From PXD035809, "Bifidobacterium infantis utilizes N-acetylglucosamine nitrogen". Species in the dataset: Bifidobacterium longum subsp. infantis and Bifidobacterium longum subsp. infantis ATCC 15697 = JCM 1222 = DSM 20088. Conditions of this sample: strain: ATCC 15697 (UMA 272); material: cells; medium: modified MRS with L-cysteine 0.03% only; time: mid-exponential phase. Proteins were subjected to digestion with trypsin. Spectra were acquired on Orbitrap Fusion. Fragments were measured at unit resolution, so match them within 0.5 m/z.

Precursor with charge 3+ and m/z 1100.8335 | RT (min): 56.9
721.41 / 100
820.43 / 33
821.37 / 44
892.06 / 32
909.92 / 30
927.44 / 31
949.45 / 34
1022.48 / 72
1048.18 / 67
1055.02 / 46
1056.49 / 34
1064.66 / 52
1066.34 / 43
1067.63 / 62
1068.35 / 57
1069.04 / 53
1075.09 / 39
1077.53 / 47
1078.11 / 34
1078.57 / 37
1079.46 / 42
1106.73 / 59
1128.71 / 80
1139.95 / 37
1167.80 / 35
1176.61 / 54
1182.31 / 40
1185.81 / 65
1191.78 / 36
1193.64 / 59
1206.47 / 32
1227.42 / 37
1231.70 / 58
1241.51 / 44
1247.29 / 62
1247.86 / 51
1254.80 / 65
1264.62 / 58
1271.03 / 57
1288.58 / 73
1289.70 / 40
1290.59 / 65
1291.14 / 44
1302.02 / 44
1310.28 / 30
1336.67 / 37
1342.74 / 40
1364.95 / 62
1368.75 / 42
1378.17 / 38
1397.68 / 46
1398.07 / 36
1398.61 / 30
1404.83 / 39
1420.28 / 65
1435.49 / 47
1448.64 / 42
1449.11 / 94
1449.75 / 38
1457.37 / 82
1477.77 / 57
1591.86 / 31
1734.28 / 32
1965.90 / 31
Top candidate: TDDVDQFEAGQELAADLFEEGAEVDVTGTTK [good]
PTMs: none | Molecular formula: C140H214N34O58 | Calculated mass: 3299.4841 Da | Error: -1.7 ppm | Share of listed intensity explained: 22% | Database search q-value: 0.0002 | Observed mass: 3299.479 Da
Peaks accounted for:
721.41,y7
820.43,y8
949.45,y9
1077.53,y11
927.44,y18^2
1378.17,y26^2
821.37,b7
1448.64,b13
909.92,b17^2
1241.51,b23^2
1290.59,b24^2
1397.68,b26^2
1048.18,y20^2 or b19^2
1206.47,y12 or b11
1965.90,y19 or b18